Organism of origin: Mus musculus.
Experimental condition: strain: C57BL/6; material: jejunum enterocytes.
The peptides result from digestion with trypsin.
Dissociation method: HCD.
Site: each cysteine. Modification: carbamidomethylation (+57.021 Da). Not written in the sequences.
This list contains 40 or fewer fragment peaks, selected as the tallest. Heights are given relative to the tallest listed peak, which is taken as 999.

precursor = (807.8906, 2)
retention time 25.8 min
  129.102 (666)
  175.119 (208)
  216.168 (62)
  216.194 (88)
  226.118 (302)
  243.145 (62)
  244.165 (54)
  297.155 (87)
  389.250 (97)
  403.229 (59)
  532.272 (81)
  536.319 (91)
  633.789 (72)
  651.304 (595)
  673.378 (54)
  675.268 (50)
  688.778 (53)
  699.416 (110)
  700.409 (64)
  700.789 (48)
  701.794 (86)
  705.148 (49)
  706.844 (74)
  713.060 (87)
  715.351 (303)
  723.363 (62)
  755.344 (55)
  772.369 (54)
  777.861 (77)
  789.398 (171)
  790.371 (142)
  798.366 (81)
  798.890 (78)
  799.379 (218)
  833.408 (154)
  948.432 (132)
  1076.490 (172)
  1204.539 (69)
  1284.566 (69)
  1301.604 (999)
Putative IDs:
1. ANKPQQDCHFTIR (very strong)
Modifications: only the fixed ones; Molecular formula: C68H107N23O21S; Theoretical neutral mass: 1613.7733 Da; Mass error: -4.1 ppm; Intensity explained: 63%; Bonds covered: 11 of 12; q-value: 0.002; Source protein: Mitochondrial intermediate peptidase (Mipep, A6H611); Location: 439-451; Measured neutral mass: 1613.767 Da
Annotated peaks:
175.119: y1
226.118: internal PQ
243.145: internal NK
297.155: b3-NH3
389.250: y3
536.319: y4
651.304: y10++
673.378: y5
706.844: y11-NH3++
715.351: y11++
772.369: y12++
798.890: precursor-H2O++
799.379: precursor-NH3++
833.408: y6
948.432: y7
1076.490: y8
1204.539: y9
1284.566: y10-NH3
1301.604: y10